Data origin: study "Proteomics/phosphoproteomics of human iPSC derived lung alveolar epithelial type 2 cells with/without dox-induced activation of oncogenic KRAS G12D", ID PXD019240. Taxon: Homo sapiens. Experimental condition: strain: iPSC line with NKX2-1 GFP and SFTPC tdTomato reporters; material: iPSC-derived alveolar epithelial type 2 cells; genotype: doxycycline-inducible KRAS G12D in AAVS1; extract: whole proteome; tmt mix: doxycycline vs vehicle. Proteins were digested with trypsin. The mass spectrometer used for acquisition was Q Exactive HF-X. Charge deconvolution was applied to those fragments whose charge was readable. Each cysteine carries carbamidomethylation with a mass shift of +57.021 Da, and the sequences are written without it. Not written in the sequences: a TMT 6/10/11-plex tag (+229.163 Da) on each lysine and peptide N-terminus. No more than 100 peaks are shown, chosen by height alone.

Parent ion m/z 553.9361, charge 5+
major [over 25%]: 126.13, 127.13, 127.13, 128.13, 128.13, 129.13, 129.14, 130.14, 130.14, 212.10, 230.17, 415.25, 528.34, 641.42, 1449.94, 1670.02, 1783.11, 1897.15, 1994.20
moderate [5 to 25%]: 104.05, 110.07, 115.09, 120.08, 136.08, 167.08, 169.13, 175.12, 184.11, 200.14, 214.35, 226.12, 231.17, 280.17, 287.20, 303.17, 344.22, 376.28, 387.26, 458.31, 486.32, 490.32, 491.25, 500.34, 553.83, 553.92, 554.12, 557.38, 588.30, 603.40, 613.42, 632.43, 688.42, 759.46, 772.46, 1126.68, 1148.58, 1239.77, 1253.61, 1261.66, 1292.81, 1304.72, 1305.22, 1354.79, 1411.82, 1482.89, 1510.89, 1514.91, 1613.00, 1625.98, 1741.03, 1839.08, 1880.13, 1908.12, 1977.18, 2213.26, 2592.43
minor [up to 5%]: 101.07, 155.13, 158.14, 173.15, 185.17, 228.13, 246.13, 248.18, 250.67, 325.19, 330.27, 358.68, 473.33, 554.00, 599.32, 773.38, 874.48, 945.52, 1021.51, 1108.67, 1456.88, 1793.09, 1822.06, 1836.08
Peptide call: GQILMPNIGYGSNKKTK
Estimated confidence: firm
Other candidates: nothing close
Precursor mass error: -0.1 ppm
Intensity explained: 71%
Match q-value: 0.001
Protein: Large ribosomal subunit protein eL32 (RPL32, P62910)
Measured neutral mass: 2764.644 Da
Order not fixed by the main ion series: G11-T16
Matched peaks:
- imm Q, 101.07
- imm M, 104.05
- reporter, 126.13
- reporter, 127.13
- reporter, 127.13
- reporter, 128.13
- reporter, 128.13
- reporter, 129.13
- reporter, 129.14
- reporter, 130.14
- reporter, 130.14
- imm Y, 136.08
- internal PN-CO, 184.11
- internal NI-CO, 200.14
- internal PN, 212.10
- internal NI, 228.13
- tag ion, 230.17
- tag ion 13C, 231.17
- b1+, 287.20
- internal PNI, 325.19
- y1+, 376.28
- a2+, 387.26
- b2+, 415.25
- a3+, 500.34
- b3+, 528.34
- a4+, 613.42
- b4+, 641.42
- b5+, 772.46
- y7+, 1449.94
- y8+, 1613.00
- y9+, 1670.02
- y10+, 1783.11
- y11-NH3+, 1880.13
- y11+, 1897.15
- y12-NH3+, 1977.18
- y12+, 1994.20